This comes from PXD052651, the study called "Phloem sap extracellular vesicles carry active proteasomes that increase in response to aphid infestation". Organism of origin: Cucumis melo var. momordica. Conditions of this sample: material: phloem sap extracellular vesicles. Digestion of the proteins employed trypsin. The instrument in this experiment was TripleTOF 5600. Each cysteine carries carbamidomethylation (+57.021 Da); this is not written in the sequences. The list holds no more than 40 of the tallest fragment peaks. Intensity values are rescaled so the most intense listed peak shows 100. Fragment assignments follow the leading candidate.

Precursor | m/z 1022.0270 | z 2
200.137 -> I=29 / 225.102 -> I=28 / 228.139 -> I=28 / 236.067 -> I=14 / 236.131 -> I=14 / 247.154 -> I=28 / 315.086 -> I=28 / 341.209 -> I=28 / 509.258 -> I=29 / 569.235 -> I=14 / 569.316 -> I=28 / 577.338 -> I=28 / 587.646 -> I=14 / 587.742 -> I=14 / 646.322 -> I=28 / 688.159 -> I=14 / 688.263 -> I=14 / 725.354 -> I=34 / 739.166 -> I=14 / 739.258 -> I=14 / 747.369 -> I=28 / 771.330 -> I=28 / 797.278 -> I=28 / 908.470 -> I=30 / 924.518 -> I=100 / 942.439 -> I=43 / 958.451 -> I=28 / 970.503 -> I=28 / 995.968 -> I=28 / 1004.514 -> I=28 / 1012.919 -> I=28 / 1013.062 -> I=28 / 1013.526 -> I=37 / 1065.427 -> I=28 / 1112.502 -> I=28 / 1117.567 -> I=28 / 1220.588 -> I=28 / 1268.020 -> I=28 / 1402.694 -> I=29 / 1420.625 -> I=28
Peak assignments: 646.322 [y5], 747.369 [y6 +T], 1117.567 [y9 +LEQ], 1402.694 [y12 +DGL], 908.470 [y16++], 228.139 [b2 +QV], 200.137 [a2], 1013.526 [parent-NH3++]
Possible peptides:
1) QVLVNSDGLLEQTHFQSK (90%)
Mods: none | Matched intensity: 21% | Backbone bonds with an ion: 5 of 17 | Measured neutral mass: 2042.039 Da | Order not fixed by the main ion series: Q1-V2, L3-S6, D7-L9, L10-Q12, H14-K18